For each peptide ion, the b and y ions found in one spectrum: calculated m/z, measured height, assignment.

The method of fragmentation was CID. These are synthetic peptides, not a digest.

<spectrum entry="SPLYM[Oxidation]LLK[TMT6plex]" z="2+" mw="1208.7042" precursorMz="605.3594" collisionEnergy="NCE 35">
<peak_mz>298.176 375.243 376.276 456.775 461.239 489.360 513.317 561.843 721.359 749.479 834.443 912.543 1025.627</peak_mz>
<I>9 8 100 12 15 54 6 14 20 39 25 20 5</I>
<annotation>"b3" "y4^2" "y1" "y5^2" "b4" "y2" "y6^2" "y7^2" "b6" "y4" "b7" "y5" "y6"</annotation>
</spectrum>

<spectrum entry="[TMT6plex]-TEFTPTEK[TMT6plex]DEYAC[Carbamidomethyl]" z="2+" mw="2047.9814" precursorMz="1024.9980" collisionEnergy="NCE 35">
<peak_mz>331.218 460.260 607.329 696.892 708.377 754.406 805.429 818.927 900.459 906.477 935.977 1014.476 1035.520 1143.519 1244.567 1341.619 1442.667 1507.804 1589.735 1718.778</peak_mz>
<I>4 20 20 11 27 100 9 58 72 4 89 7 6 4 3 49 11 2 11 3</I>
<annotation>"b1" "b2" "b3" "b8^2" "b4" "b9^2" "b5" "b10^2" "b11^2" "b6" "b12^2" "y6" "b7" "y7" "y8" "y9" "y10" "b9" "y11" "y12"</annotation>
</spectrum>

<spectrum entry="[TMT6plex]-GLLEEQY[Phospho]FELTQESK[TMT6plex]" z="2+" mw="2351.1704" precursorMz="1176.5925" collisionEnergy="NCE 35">
<peak_mz>376.276 400.276 463.308 513.360 592.350 642.402 720.409 727.344 771.445 791.374 821.457 855.895 899.504 920.416 934.541 976.958 1033.500 1063.583 1142.533 1210.652 1289.602 1418.644 1453.681 1531.728 1581.740 1632.776 1710.782 1760.835 1839.825 1889.877 1952.909 1976.909</peak_mz>
<I>20 38 65 47 44 100 41 2 94 2 94 2 57 5 84 2 9 61 54 66 38 84 39 68 14 5 2 20 6 31 19 12</I>
<annotation>"y1" "b2" "y2" "b3" "y3" "b4" "y4" "y9^2" "b5" "y10^2" "y5" "y11^2" "b6" "y12^2" "y6" "y13^2" "y14^2" "y7" "b7" "y8" "b8" "b9" "y9" "b10" "y10" "b11" "y11" "b12" "y12" "b13" "y13" "b14"</annotation>
</spectrum>

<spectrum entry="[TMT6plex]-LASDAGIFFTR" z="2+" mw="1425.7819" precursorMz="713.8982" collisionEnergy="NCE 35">
<peak_mz>342.197 343.254 406.227 414.291 423.235 501.323 570.303 616.350 683.388 687.387 740.409 744.409 811.446 857.493 926.473 1004.561 1013.505 1084.542 1151.630 1252.677</peak_mz>
<I>2 19 3 14 3 6 7 95 7 6 6 16 100 29 7 18 16 36 7 6</I>
<annotation>"y5^2" "b1" "y7^2" "b2" "y3" "b3" "y4" "b4" "y5" "b5" "y6" "b6" "y7" "b7" "y8" "b8" "y9" "y10" "b9" "b10"</annotation>
</spectrum>

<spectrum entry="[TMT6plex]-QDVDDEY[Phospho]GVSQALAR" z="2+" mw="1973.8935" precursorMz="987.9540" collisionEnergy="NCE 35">
<peak_mz>358.229 359.240 372.722 401.233 430.277 473.256 522.747 558.336 572.324 644.782 645.368 687.351 702.296 744.436 751.830 801.458 802.378 809.343 931.421 1044.487 1173.530 1174.450 1231.472 1288.557 1330.540 1403.584 1417.572 1502.652 1545.631 1616.668 1617.679 1729.752 1800.789</peak_mz>
<I>13 6 1 3 7 61 1 7 19 7 18 80 4 8 3 22 100 6 25 19 26 20 10 67 18 23 3 28 4 5 14 6 11</I>
<annotation>"b1" "y3" "y7^2" "y8^2" "y4" "b2" "y9^2" "y5" "b3" "y11^2" "y6" "b4" "y12^2" "y7" "y13^2" "y8" "b5" "y14^2" "b6" "y9" "y10" "b7" "b8" "y11" "b9" "y12" "b10" "y13" "b11" "b12" "y14" "b13" "b14"</annotation>
</spectrum>

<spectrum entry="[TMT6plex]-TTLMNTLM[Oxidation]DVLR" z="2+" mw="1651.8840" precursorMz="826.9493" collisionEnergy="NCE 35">
<peak_mz>288.203 331.218 387.271 432.266 489.258 502.298 545.350 649.334 661.844 676.390 762.418 790.433 863.466 891.481 977.508 1004.565 1108.549 1151.600 1221.633 1266.627 1322.681 1365.696 1478.780</peak_mz>
<I>4 20 100 23 2 18 43 6 6 41 28 26 13 26 23 30 28 9 12 50 21 10 16</I>
<annotation>"y2" "b1" "y3" "b2" "y8^2" "y4" "b3" "y5" "y11^2" "b4" "y6" "b5" "y7" "b6" "y8" "b7" "y9" "b8" "y10" "b9" "y11" "b10" "b11"</annotation>
</spectrum>

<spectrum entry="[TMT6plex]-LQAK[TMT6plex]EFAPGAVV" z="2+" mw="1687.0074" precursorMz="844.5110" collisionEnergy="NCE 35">
<peak_mz>343.254 442.266 471.313 513.303 542.350 588.363 623.882 672.408 700.919 736.437 785.971 899.608 1028.651 1146.672 1175.719 1217.709 1246.756 1345.768</peak_mz>
<I>3 12 3 2 2 30 67 4 28 100 74 3 6 3 15 4 52 3</I>
<annotation>"b1" "y5" "b2" "y6" "b3" "b6^2" "b7^2" "b8^2" "b9^2" "b10^2" "b11^2" "b4" "b5" "y9" "b6" "y10" "b7" "y11"</annotation>
</spectrum>

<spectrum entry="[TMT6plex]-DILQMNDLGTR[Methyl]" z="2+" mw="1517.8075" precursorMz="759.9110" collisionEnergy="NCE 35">
<peak_mz>290.182 345.197 347.204 458.281 460.288 474.732 531.274 571.365 575.315 587.816 689.358 699.424 820.398 830.464 944.507 948.457 1059.534 1061.541 1172.618 1174.625 1330.687</peak_mz>
<I>1 43 6 31 100 2 5 25 5 7 9 37 10 11 12 9 52 86 4 16 2</I>
<annotation>"y2" "b1" "y3" "b2" "y4" "y8^2" "y9^2" "b3" "y5" "y10^2" "y6" "b4" "y7" "b5" "b6" "y8" "b7" "y9" "b8" "y10" "b10"</annotation>
</spectrum>

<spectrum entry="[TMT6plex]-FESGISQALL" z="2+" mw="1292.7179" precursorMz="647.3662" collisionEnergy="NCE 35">
<peak_mz>245.186 506.281 531.314 763.419 978.509 1049.547</peak_mz>
<I>29 43 57 86 29 100</I>
<annotation>"y2" "b2" "y5" "b5" "b7" "b8"</annotation>
</spectrum>

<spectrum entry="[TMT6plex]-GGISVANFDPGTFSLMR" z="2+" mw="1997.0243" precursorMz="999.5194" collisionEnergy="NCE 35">
<peak_mz>344.213 457.297 544.329 643.398 714.435 811.413 828.478 856.427 908.466 975.546 1090.573 1170.561 1284.604 1355.641 1541.742 1823.920</peak_mz>
<I>1 3 4 6 4 1 5 1 100 4 94 1 2 4 2 1</I>
<annotation>"b2" "b3" "b4" "b5" "b6" "y7" "b7" "y16^2" "y8" "b8" "b9" "y10" "y11" "y12" "y14" "b16"</annotation>
</spectrum>

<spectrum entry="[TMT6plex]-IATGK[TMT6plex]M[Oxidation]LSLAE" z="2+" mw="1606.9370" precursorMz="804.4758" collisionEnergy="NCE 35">
<peak_mz>343.254 414.291 465.313 515.339 518.799 532.298 538.831 547.310 572.361 595.373 597.834 633.352 638.889 679.333 695.431 730.949 929.618 1036.591 1076.654 1093.612 1189.738 1194.660 1265.697 1389.854</peak_mz>
<I>15 12 7 9 1 3 10 1 5 21 5 7 35 7 58 100 6 3 13 8 2 7 18 5</I>
<annotation>"b1" "b2" "b5^2" "b3" "y7^2" "y5" "b6^2" "y8^2" "b4" "b7^2" "y9^2" "y10^2" "b8^2" "y6" "b9^2" "b10^2" "b5" "y7" "b6" "y8" "b7" "y9" "y10" "b9"</annotation>
</spectrum>

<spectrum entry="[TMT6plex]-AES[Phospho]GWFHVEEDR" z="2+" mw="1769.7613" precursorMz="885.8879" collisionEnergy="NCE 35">
<peak_mz>290.146 301.207 419.188 430.250 466.217 548.231 559.257 562.742 587.767 597.248 612.276 647.299 654.270 671.267 676.797 741.319 784.358 798.832 840.349 931.427 987.417 1117.506 1124.476 1174.528 1223.545 1341.526 1352.587 1470.569 1481.630 1596.657</peak_mz>
<I>18 19 18 47 3 28 9 9 64 4 12 34 9 6 11 26 73 12 65 50 28 13 15 100 27 13 12 5 26 48</I>
<annotation>"y2" "b1" "y3" "b2" "y7^2" "y4" "y8^2" "b7^2" "y9^2" "b3" "b8^2" "y5" "b4" "y10^2" "b9^2" "b10^2" "y6" "b11^2" "b5" "y7" "b6" "y8" "b7" "y9" "b8" "y10" "b9" "y11" "b10" "b11"</annotation>
</spectrum>

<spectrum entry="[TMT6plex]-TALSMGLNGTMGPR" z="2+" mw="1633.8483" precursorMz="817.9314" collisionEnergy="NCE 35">
<peak_mz>272.172 329.193 331.218 366.677 402.255 451.729 460.234 515.339 517.250 560.766 561.281 602.371 617.308 618.303 652.826 732.346 733.412 790.433 845.430 902.451 903.517 1017.560 1033.492 1074.582 1120.524 1175.629 1233.608 1304.645 1306.670 1363.691 1460.744</peak_mz>
<I>4 6 35 1 54 1 7 51 5 5 6 39 2 35 1 25 33 41 9 55 41 22 42 9 100 15 46 46 10 10 3</I>
<annotation>"y2" "y3" "b1" "y7^2" "b2" "y9^2" "y4" "b3" "y10^2" "y11^2" "y5" "b4" "y12^2" "y6" "y13^2" "y7" "b5" "b6" "y8" "y9" "b7" "b8" "y10" "b9" "y11" "b10" "y12" "y13" "b11" "b12" "b13"</annotation>
</spectrum>

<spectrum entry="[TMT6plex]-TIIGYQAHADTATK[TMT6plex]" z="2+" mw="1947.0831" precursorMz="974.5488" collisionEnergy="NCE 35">
<peak_mz>331.218 376.276 444.302 477.323 486.769 548.361 557.386 614.407 649.408 650.348 667.849 696.359 700.872 736.391 752.901 764.435 777.471 786.915 809.444 835.472 905.529 976.567 1043.568 1113.625 1171.627 1184.662 1299.689 1334.690 1391.712 1400.737 1471.774 1504.796 1572.822 1617.880</peak_mz>
<I>15 23 35 21 2 16 37 27 100 24 6 5 2 2 9 38 36 3 14 54 66 10 50 35 19 20 71 17 57 7 7 25 10 7</I>
<annotation>"b1" "y1" "b2" "y2" "y7^2" "y3" "b3" "b4" "y4" "b10^2" "y10^2" "y11^2" "b11^2" "b12^2" "y12^2" "y5" "b5" "b13^2" "y13^2" "y6" "b6" "b7" "y8" "b8" "y9" "b9" "b10" "y10" "y11" "b11" "b12" "y12" "b13" "y13"</annotation>
</spectrum>